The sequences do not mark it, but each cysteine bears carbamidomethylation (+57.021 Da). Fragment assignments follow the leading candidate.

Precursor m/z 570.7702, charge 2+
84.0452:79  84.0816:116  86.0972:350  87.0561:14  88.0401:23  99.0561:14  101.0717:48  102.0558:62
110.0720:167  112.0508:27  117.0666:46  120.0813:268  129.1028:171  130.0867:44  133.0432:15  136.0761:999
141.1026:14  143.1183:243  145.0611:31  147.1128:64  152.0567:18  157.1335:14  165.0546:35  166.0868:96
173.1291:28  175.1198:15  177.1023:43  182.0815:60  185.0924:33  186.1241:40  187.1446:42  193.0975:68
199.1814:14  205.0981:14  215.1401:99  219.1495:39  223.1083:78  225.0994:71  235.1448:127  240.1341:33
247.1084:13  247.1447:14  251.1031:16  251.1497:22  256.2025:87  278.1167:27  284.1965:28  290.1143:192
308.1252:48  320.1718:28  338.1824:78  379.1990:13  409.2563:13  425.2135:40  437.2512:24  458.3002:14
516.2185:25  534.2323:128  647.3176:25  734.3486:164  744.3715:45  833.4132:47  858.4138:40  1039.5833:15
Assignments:
166.09 → y1 +F
223.11 → y2 +G
534.23 → y5 +HSS
647.32 → y6 +I
734.35 → y7 +S
833.41 → y8 +V
145.06 → b2 +GS
308.13 → b3 +Y
744.37 → b7
205.10 → y2-H2O
516.22 → y5-H2O
290.11 → b3-H2O
117.07 → a2
225.10 → internal HS
251.10 → internal SY
251.15 → internal IH
320.17 → internal SIH-H2O
338.18 → internal SIH
425.21 → internal SIHS
437.25 → internal VSIH
86.10 → imm(L/I)
110.07 → imm(H)
120.08 → imm(F)
136.08 → imm(Y)
Best match: GSYVSIHSSGF
Certainty: almost certain, 99%
PTMs: none
Formula: C51H73N13O17
Calculated mass: 1139.5247 Da
Error: +1.0 ppm
Share of listed intensity explained: 61%
Bonds covered: 8 of 10
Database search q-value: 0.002
Precursor neutral mass: 1139.526 Da
Cleavage: one end was not made by the enzyme
Order taken from the database: G1-S2

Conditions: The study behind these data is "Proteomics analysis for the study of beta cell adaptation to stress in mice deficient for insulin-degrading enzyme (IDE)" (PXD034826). The sample is from Mus musculus. Protease: trypsin. Spectra from timsTOF. These are deconvoluted peaks, so an ion of higher charge, the precursor included, can appear at its 1+ m/z.